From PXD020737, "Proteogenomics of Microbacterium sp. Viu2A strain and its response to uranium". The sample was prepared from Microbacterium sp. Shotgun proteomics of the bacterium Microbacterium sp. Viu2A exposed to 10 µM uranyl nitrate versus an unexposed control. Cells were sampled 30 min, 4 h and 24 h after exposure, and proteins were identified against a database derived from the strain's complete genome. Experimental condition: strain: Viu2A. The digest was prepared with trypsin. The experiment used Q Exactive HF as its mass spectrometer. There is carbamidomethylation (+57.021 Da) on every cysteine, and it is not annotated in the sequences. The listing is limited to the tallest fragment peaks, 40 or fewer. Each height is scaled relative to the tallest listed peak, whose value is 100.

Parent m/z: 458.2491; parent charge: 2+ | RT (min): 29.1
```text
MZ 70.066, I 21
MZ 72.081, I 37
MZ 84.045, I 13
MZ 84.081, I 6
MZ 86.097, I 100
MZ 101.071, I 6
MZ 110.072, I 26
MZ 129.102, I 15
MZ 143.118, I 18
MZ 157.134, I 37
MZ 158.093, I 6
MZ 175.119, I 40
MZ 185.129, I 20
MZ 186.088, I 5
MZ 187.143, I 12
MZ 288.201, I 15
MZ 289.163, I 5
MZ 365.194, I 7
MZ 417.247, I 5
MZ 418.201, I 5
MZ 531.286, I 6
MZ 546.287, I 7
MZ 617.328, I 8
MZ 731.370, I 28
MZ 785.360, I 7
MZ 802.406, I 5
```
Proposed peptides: {"LANAEELR": 0.99}
Theoretical neutral mass: 914.4821 Da
Precursor error: +1.6 ppm
Intensity explained: 63%
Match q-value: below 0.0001
Measured neutral mass: 914.484 Da
Labelled peaks:
Imm-E-H2O	84.045
Imm-L/I	86.097
a2	157.134
y1-NH3	158.093
y1	175.119
b2	185.129
internal AN	186.088
y2	288.201
y3	417.247
y4	546.287
y5	617.328
y6	731.370
y7	802.406